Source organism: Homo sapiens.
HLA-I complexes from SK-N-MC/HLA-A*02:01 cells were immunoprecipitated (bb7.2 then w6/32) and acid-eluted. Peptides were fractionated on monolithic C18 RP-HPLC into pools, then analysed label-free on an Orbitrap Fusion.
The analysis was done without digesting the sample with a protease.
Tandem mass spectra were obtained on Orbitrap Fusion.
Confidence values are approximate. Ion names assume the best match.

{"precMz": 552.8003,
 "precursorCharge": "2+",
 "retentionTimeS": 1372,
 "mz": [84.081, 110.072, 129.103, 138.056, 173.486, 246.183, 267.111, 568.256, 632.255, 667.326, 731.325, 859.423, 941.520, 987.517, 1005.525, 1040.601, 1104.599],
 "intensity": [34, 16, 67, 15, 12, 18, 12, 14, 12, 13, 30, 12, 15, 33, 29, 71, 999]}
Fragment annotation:
246.183 → y2 +KV
632.255 → b5
731.325 → b6 +V
859.423 → b7 +K
987.517 → b8 +K
568.256 → b5-CH4SO
667.326 → b6-CH4SO
1104.599 → precursor
84.081 → imm K-NH3
110.072 → imm H
Peptide: AM(ox)EHFVKKV, 0.90
Mods: oxidation on M2
Formula: C50H81N13O13S
Monoisotopic mass: 1103.5798 Da
Precursor mass error: +5.7 ppm
Share of listed intensity explained: 84%
Bond coverage: 4 of 8
Source protein: A-kinase anchor protein 8-like (AKAP8L, Q9ULX6)